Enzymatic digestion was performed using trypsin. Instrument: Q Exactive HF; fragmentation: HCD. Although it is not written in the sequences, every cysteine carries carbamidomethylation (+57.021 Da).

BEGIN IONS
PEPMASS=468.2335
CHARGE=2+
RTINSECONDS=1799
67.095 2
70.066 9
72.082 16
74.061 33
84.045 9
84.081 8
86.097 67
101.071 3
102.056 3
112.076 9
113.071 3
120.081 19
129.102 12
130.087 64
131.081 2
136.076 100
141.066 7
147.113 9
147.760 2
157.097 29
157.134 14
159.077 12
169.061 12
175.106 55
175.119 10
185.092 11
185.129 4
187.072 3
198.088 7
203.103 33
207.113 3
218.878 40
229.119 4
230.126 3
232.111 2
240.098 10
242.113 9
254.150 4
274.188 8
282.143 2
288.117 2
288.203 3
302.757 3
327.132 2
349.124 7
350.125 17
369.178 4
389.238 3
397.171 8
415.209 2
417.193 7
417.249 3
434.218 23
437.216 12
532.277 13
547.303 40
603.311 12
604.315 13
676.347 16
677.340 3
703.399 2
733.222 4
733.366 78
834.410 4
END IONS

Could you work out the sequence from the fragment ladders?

The neutral mass is 934.452 Da for the 2+ precursor at m/z 468.2335.

Starting from water plus a proton (19.018), the y series reads from the C-terminus:
y1 175.119: +156.101 = R
y2 274.188: +99.069 = V
y3 434.218: +160.030 = C(+57.02)
y4 547.303: +113.085 = L/I
y5 676.347: +129.044 = E
y6 733.366: +57.019 = G
y7 834.410: +101.044 = T
Whole peptide (MH+) minus the last y ion: 101.05 = T

We match the spectrum to TTGELCVR, calculated mass 934.454 Da. The steps do not tell L from I, so the letters chosen there are not shown by the ladders.

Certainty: firm
What each peak is:
72.082 imm V
74.061 a1
84.045 imm E-H2O
86.097 imm L/I
102.056 imm E
131.081 int TG-CO
141.066 int TG-H2O
159.077 int TG
169.061 int GE-H2O
175.106 a2
175.119 y1
185.092 b2-H2O
187.072 int GE
203.103 b2
242.113 b3-H2O
274.188 y2
288.117 int TGE
417.193 y3-NH3
434.218 y3
547.303 y4
676.347 y5
733.366 y6
834.410 y7